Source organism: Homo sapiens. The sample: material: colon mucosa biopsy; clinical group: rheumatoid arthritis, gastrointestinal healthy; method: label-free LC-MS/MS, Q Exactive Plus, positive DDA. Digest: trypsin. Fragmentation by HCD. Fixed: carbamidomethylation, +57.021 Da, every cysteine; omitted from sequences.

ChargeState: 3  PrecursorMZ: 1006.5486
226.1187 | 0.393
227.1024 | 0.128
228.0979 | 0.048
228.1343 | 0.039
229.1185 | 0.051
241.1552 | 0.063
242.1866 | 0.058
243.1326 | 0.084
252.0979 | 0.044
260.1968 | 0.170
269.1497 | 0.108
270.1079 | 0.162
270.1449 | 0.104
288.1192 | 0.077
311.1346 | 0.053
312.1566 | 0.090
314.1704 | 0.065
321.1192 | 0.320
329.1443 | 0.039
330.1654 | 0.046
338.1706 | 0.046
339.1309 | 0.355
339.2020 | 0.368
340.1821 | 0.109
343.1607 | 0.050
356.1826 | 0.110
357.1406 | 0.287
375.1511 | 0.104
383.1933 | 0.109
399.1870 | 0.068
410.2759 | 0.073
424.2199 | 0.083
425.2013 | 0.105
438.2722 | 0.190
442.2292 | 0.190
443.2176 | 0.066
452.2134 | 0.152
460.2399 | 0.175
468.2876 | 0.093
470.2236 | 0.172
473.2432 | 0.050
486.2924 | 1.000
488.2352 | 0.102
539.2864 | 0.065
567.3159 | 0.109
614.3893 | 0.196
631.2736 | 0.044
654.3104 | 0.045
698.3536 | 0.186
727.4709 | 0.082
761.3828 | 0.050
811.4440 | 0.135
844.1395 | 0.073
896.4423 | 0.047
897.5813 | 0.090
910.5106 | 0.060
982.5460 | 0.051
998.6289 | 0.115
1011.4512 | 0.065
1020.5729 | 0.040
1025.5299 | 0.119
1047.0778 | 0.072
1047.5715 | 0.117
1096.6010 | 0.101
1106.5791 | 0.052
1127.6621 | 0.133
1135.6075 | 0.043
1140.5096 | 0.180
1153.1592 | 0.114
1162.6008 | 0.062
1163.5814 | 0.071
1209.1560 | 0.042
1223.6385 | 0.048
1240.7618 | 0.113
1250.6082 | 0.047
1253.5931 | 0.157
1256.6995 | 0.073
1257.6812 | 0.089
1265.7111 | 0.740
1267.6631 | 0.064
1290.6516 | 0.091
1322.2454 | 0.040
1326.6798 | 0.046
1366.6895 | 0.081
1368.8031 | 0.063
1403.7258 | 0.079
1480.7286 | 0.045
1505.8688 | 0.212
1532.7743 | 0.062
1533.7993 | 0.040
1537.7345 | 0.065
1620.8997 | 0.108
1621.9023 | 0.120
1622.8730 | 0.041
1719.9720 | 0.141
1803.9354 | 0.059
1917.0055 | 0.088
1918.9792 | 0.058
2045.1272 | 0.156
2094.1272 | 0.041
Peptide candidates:
* EASSLPQLVEMIVDHQIETGLLKPELK, probability 99%
Precursor error: +2.8 ppm | Protein: Electrogenic sodium bicarbonate cotransporter 1 (SLC4A4, Q9Y6R1) | Observed mass: 3016.624 Da
Annotation:
- y(2), 260.1968
- y(4), 486.2924
- y(5), 614.3893
- y(6), 727.4709
- y(8), 897.5813
- y(9), 998.6289
- y(10), 1127.6621
- y(11), 1240.7618
- y(12), 1368.8031
- y(13), 1505.8688
- y(14), 1620.8997
- y(15), 1719.9720
- y(17)^2+, 982.5460
- y(18)^2+, 1047.0778
- y(19)^2+, 1096.6010
- y(20)^2+, 1153.1592
- y(22)^2+, 1265.7111
- y(23)^2+, 1322.2454
- b(3), 288.1192
- b(4), 375.1511
- b(5), 488.2352
- y(2)-18, 242.1866
- y(4)-18, 468.2876
- y(22)-18^2+, 1256.6995
- b(3)-18, 270.1079
- b(4)-18, 357.1406
- b(5)-18, 470.2236
- b(23)-18^2+, 1257.6812
- a(5), 460.2399
- int(PQ), 226.1187
- int(PE), 227.1024
- int(IE), 243.1326
- int(LPQ), 339.2020
- int(PQLV), 438.2722
- int(LVEM), 473.2432
- int(PQLVE), 567.3159
- int(PQLVEM), 698.3536
- y(18)^2+ 13C, 1047.5715
- y(14) 13C, 1621.9023
Probable second peptide in the scan: LDFTGNLIEDIEDGTFSK (2+), giving b(2) 229.1185, y(5) 539.2864, y(6) 654.3104, b(7) 761.3828, y(8) 896.4423, y(10) 1140.5096, y(11) 1253.5931, y(14) 1537.7345